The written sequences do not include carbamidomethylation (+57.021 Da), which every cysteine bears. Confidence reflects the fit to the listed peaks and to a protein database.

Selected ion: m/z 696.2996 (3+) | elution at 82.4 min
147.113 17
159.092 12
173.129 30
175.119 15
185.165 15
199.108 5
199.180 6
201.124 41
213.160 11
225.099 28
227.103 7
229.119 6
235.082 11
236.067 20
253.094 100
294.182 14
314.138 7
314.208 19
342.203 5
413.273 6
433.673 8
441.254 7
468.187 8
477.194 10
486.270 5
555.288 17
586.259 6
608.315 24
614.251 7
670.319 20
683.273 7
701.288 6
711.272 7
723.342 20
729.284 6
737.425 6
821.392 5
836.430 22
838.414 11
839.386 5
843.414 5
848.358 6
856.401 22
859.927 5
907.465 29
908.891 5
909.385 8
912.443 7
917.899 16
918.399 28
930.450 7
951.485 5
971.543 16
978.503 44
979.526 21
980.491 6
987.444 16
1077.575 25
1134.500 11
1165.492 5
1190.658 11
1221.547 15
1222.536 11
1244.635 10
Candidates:
* DHPESYHSFMWN[Deamidated]NFFK - 85%
* DHPESYHSFMWNN[Deamidated]FFK - 15%
Elemental formula: C98H123N23O27S
Precursor mass error: +4.3 ppm
Intensity explained: 44%
Bonds covered: 11 of 15
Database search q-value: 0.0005
Protein: Glucosamine-6-phosphate deaminase 1 (GNPDA1, P46926)
Location: 80-95
Protein's organism: Homo sapiens
Residues whose order the peaks leave open: D1-H2, P3-Y6
Annotated peaks for the leading candidate: 147.113 (y1), 294.182 (y2), 441.254 (y3), 555.288 (y4), 670.319 (y5), 856.401 (y6), 987.444 (y7), 1134.500 (y8), 1221.547 (y9), 917.899 (y14²⁺), 253.094 (b2), 729.284 (b6), 433.673 (b7²⁺), 477.194 (b8²⁺), 839.386 (y6-NH3), 908.891 (y14-H2O²⁺), 909.385 (y14-NH3²⁺), 235.082 (b2-H2O), 711.272 (b6-H2O), 468.187 (b8-H2O²⁺), 225.099 (a2), 701.288 (a6), 314.138 (int(PES)), 159.092 (imm. W), 918.399 (y14²⁺ 13C)

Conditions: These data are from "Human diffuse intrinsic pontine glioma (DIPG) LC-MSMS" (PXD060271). Sample: Homo sapiens. Proteolysis was carried out with trypsin. Spectra from Q Exactive HF, fragmentation method HCD.